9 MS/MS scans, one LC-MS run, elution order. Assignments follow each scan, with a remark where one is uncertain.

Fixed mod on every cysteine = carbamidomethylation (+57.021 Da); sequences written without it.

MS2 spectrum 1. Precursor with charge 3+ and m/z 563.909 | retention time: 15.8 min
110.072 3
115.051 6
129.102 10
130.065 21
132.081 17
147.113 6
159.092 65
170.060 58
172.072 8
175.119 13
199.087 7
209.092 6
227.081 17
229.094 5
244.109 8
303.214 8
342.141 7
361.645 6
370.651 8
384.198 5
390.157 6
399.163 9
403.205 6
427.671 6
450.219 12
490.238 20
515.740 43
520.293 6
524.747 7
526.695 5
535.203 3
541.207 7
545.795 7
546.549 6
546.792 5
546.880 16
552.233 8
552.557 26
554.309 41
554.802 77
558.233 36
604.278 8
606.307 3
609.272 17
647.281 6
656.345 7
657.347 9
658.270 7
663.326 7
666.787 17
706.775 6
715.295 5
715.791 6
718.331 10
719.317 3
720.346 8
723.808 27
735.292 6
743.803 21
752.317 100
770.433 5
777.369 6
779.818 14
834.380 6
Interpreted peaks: 752.317 y13++, 159.092 imm. W, 558.233 parent-NH3+++, 723.808 y12++, 743.803 y13-NH3++, 490.238 y4, 609.272 y10++, 666.787 y11++, 175.119 y1, 718.331 y6, 244.109 b2, 604.278 y5, 658.270 y11-NH3++, 715.791 y12-NH3++ isotope, 403.205 y3, 715.295 y12-NH3++, 535.203 b9-NH3++
Candidate peptides:
1) WGNN(+0.98)NRDNNNSNNR | 90%
Modifications: deamidation on N4
Cleavages seen: 9 of 13
Observed mass: 1688.705 Da

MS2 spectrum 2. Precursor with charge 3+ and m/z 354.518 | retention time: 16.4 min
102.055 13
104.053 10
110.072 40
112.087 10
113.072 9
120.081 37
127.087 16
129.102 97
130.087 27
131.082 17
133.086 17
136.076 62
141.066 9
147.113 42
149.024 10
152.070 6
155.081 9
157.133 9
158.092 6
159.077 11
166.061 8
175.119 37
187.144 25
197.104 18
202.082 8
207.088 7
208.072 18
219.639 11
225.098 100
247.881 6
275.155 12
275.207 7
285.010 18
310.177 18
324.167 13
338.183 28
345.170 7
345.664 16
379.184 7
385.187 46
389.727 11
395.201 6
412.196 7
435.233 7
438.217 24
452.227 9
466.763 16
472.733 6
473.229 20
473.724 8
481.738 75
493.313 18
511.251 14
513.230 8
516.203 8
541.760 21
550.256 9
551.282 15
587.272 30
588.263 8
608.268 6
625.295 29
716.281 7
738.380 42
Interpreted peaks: 129.102 y1-H2O, 481.738 y8++, 136.076 imm. Y, 147.113 y1, 738.380 y6, 110.072 imm. H, 625.295 y5, 338.183 internal SHI, 130.087 y1-NH3, 438.217 y7++, 473.229 y8-NH3++, 310.177 y2, 511.251 y4, 324.167 b3, 452.227 internal SHIN, 472.733 y8-H2O++, 608.268 y5-NH3
Candidate peptides:
1) VSHINSNYK | 99%
Modifications: none
Cleavages seen: 7 of 8
Observed mass: 1060.532 Da

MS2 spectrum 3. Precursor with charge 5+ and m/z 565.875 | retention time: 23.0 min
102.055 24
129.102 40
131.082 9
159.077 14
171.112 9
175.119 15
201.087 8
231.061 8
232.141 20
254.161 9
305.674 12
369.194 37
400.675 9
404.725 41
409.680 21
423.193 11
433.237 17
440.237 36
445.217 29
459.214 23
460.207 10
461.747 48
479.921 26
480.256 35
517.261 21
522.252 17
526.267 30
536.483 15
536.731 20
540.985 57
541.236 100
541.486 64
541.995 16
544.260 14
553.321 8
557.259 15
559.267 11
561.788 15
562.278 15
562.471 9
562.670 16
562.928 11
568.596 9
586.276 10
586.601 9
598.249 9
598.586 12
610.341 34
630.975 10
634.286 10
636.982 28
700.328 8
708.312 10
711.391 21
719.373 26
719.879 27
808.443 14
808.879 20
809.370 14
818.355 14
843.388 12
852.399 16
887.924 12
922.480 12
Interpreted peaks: 461.747 y10++, 404.725 y8++, 440.237 y4, 610.341 y6, 526.267 y11++, 636.982 y23+++, 102.055 imm. E, 459.214 b8++, 517.261 y11-H2O++, 711.391 y7, 409.680 b7++, 808.879 b18++, 232.141 y2, 433.237 y9++, 852.399 b19++, 562.670 parent-NH3^5 isotope, 562.278 parent-H2O^5, 561.788 y12++, 175.119 y1, 159.077 internal GT, 808.443 y8, 818.355 b7, 922.480 y10, 887.924 b20++, 843.388 b19-H2O++, 305.674 y6++, 460.207 internal KDTD, 562.471 parent-NH3^5, 171.112 internal GL, 131.082 internal GT-CO, 400.675 b7-H2O++, 568.596 b19+++, 231.061 b2, 201.087 internal AE, 553.321 y5
Candidate peptides:
1) DDKKDTDVGGGGKGTGGASAEGGPTGLAHGR | 99%
Modifications: none
Cleavages seen: 15 of 30
Observed mass: 2824.339 Da

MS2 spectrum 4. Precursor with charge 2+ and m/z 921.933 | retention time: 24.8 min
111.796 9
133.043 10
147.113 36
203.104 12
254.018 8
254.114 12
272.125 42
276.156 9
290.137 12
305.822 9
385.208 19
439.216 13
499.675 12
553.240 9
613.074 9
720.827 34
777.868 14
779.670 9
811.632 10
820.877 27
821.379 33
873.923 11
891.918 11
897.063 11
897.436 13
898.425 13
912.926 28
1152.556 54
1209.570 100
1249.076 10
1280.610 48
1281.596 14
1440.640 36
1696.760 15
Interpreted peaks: 1209.570 y11, 1152.556 y10, 1280.610 y12, 272.125 b3-H2O, 147.113 y1, 1440.640 y13, 720.827 y13++, 821.379 y15++ isotope, 912.926 parent-H2O++, 820.877 y15++, 385.208 b4-H2O, 1696.760 b16, 439.216 y3, 897.436 y7, 290.137 b3, 203.104 b2, 133.043 imm. C(cam), 276.156 y2
Candidate peptides:
1) TTSLCAGPSASKNEYEK | 99%
Modifications: only the fixed ones
Cleavages seen: 10 of 16
Observed mass: 1841.851 Da

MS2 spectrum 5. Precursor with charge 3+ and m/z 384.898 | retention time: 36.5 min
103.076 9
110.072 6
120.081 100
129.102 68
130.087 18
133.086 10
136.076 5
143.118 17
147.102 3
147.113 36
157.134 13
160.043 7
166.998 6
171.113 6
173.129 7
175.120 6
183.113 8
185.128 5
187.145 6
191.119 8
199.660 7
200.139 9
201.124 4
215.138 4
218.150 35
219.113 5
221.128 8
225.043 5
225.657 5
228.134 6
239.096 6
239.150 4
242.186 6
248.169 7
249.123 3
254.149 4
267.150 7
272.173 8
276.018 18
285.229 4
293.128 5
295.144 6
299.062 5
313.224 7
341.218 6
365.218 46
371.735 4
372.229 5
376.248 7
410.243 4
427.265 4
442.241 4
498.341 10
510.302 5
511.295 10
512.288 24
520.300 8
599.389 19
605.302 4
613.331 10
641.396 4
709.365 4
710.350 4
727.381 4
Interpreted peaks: 120.081 imm. F, 129.102 y1-H2O, 365.218 y3, 147.113 y1, 218.150 y2, 512.288 y4, 130.087 y1-NH3, 157.134 internal AI-CO, 511.295 y9-H2O++, 613.331 y5, 200.139 y2-H2O, 221.128 internal TF-CO, 183.113 y3++, 191.119 internal FA-CO, 520.300 y9++, 313.224 b3, 267.150 internal FF-CO, 242.186 b2, 228.134 internal IN, 295.144 internal FF, 185.128 internal AI, 219.113 internal FA, 285.229 a3, 641.396 b6, 709.365 y6-H2O, 201.124 y2-NH3, 727.381 y6, 710.350 y6-NH3, 427.265 internal KAIN, 249.123 internal TF
Candidate peptides:
1) IKAINTFFAK | 99%
Modifications: none
Cleavages seen: 9 of 9
Observed mass: 1151.672 Da

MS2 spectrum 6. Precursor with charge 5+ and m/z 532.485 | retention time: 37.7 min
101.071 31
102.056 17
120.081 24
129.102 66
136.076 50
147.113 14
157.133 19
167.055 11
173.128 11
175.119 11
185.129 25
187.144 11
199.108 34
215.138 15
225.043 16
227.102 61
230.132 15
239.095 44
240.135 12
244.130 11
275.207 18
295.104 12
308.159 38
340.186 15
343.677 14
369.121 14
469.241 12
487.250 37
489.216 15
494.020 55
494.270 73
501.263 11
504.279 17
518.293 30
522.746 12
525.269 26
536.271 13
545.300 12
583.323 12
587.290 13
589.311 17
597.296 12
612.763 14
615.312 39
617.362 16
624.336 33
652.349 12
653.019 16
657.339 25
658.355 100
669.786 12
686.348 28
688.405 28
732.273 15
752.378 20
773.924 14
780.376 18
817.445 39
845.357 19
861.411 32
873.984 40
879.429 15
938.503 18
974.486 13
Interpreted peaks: 658.355 y18+++, 129.102 y1-H2O, 227.102 b2-NH3, 873.984 y16++, 615.312 b6, 817.445 y15++, 308.159 b6++, 487.250 b5, 101.071 imm. Q, 518.293 y4, 686.348 b7, 688.405 y6, 752.378 b22+++, 938.503 y17++, 275.207 y2, 102.056 imm. E, 617.362 y5, 340.186 internal PEI, 147.113 y1, 773.924 y14++, 343.677 b7++, 469.241 b5-H2O, 597.296 b6-H2O, 545.300 y15+++, 244.130 b2, 501.263 y4-NH3
Candidate peptides:
1) DKGSVQAPEISSNSIKDTLAVNEKK | 99%
Modifications: none
Cleavages seen: 14 of 24
Observed mass: 2657.389 Da

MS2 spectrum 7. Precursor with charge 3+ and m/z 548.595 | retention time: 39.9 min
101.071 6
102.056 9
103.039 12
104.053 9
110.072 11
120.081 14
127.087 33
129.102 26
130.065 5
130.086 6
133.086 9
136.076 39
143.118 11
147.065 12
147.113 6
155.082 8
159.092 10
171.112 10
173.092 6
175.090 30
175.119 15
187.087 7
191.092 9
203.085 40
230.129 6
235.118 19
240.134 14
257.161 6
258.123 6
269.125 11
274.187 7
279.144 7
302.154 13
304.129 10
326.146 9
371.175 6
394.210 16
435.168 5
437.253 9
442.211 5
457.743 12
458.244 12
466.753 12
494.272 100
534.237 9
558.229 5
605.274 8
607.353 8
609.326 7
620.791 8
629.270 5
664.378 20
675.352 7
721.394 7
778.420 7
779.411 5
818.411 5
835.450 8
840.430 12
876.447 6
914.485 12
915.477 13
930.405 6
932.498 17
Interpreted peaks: 494.272 y4, 136.076 imm. Y, 664.378 y6, 932.498 y9, 175.119 y1, 915.477 y9-NH3, 466.753 y9++, 458.244 y9-NH3++, 269.125 internal PGN, 437.253 y3, 326.146 internal PGNG, 104.053 imm. M, 607.353 y5, 155.082 b2-CH4SO, 835.450 y8, 778.420 y7, 274.187 y2, 257.161 y2-NH3, 371.175 b4-H2O, 818.411 y8-NH3
Candidate peptides:
1) AM(+15.99)VACYPGNGLGYVR | 99%
Modifications: oxidation on M2
Cleavages seen: 9 of 14
Observed mass: 1642.763 Da

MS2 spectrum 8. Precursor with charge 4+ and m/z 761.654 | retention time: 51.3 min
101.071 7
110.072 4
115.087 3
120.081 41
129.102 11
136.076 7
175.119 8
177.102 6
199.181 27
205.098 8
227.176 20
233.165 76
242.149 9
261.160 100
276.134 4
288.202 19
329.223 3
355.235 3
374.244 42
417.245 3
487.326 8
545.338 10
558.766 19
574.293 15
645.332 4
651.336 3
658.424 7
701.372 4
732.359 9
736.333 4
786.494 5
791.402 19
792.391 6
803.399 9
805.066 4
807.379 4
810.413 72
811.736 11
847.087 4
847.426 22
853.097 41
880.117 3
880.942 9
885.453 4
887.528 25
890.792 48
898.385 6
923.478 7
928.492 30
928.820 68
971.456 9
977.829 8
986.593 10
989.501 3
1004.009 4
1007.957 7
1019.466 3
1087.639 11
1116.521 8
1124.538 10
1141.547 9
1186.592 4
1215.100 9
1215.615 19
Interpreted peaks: 261.160 b2, 233.165 a2, 810.413 y21+++, 928.820 y24+++ isotope, 890.792 y23+++, 374.244 b3, 120.081 imm. F, 853.097 y22+++, 928.492 y24+++, 199.181 internal IL-CO, 887.528 y7, 227.176 internal IL, 791.402 y20+++, 288.202 y2, 1087.639 y9, 545.338 y4, 986.593 y8, 1215.100 y21++, 242.149 internal LQ, 175.119 y1, 487.326 b4, 101.071 imm. Q, 658.424 y5, 786.494 y6, 1186.592 y20++, 417.245 y3, 355.235 internal ILQ
Candidate peptides:
1) LFILQGPEEDREAESELTVTQLKELR | 99%
Modifications: none
Cleavages seen: 14 of 25
Observed mass: 3042.587 Da

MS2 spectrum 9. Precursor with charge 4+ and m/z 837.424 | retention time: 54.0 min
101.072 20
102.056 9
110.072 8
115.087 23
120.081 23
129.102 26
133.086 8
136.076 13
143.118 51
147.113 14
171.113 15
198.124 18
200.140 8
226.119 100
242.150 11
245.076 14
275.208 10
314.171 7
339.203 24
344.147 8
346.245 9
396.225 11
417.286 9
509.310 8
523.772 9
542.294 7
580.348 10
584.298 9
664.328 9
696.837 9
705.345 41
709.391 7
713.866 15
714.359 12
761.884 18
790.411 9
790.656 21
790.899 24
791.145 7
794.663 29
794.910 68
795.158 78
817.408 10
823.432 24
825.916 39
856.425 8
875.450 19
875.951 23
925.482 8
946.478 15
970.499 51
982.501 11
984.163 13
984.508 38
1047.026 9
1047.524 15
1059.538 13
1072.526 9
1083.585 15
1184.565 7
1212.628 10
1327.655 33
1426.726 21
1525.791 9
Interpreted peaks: 226.119 internal PQ, 795.158 y29++++ isotope, 794.910 y29++++, 970.499 y8, 143.118 a2, 705.345 y12-NH3++, 984.508 y17++, 1327.655 y11, 129.102 y1-H2O, 823.432 y7, 339.203 internal LPQ, 875.951 y15-NH3++, 120.081 imm. F, 1426.726 y12, 101.072 imm. Q, 875.450 y15-H2O++, 198.124 internal PQ-CO, 1083.585 y9, 713.866 y12++, 171.113 b2, 147.113 y1, 245.076 internal DE, 136.076 imm. Y, 1059.538 y29+++, 242.150 internal QL, 396.225 b4, 1212.628 y10, 580.348 y5, 275.208 y2, 102.056 imm. E, 1525.791 y13, 346.245 y3, 664.328 y11++, 417.286 y4, 110.072 imm. H, 344.147 internal VDE, 509.310 b5, 856.425 y23+++, 200.140 internal AK, 709.391 y6, 314.171 internal AEI, 542.294 y9++
Candidate peptides:
1) GLPQLGTLGAGNHYAEIQ(+0.98)VVDEIFNEYAAKK | 40%
2) GLPQLGTLGAGN(+0.98)HYAEIQVVDEIFNEYAAKK | 35%
3) GLPQLGTLGAGNHYAEIQVVDEIFNEYAAKK via the M+1 peak | 15%
Observed mass: 3345.667 Da

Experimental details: The sample was taken from Homo sapiens. Recorded for this sample: strain: HEK293T; medium: DMEM with 10% fetal calf serum and 2 mM glutamine; method: Q Exactive, HCD, label-free. Protein digestion was performed with trypsin. Method used for fragmentation: HCD.